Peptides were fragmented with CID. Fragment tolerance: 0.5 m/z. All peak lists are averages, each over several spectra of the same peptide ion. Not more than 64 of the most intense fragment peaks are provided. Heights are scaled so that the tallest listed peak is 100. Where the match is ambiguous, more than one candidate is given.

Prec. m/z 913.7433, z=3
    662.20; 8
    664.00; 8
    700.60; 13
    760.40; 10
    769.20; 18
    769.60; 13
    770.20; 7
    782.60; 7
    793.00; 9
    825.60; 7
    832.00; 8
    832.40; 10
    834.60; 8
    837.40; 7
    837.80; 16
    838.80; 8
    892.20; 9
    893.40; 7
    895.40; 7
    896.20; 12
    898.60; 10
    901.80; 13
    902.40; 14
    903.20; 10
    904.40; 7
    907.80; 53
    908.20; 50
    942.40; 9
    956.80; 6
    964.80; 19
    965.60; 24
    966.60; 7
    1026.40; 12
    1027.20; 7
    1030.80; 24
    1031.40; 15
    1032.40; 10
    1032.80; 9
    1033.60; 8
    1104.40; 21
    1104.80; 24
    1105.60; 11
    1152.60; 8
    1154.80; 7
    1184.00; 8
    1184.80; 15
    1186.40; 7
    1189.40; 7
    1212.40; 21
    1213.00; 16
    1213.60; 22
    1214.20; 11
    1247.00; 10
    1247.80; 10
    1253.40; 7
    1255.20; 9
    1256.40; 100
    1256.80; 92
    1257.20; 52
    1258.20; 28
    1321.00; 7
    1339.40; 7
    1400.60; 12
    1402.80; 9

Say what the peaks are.
895.40 = y7, 1026.40 = y8, 1189.40 = y9, 1400.60 = y11, 769.60 = y12^2+, 1030.80 = y16^2+, 1104.40 = y17^2+, 1184.00 = y18^2+, 1212.40 = y19^2+, 1256.40 = y20^2+, 1339.40 = b11, 662.20 = b6-H2O, 942.40 = b16-H2O^2+, 907.80 = precursor-H2O^3+

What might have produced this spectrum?
VESGC(+57.02)FMVYEHPNYMGQQFFLR
Est. probability: 99%

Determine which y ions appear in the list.
y7, y8, y9, y11, y12, y16, y17, y18, y19 and y20.

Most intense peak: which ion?
That peak, m/z 1256.40, is y20^2+: the last 20 residues (SGCFMVYEHPNYMGQQFFLR), charge 2+.

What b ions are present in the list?
b11.

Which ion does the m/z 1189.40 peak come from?
The m/z 1189.40 peak is y9, meaning the last 9 residues (YMGQQFFLR), charge 1+.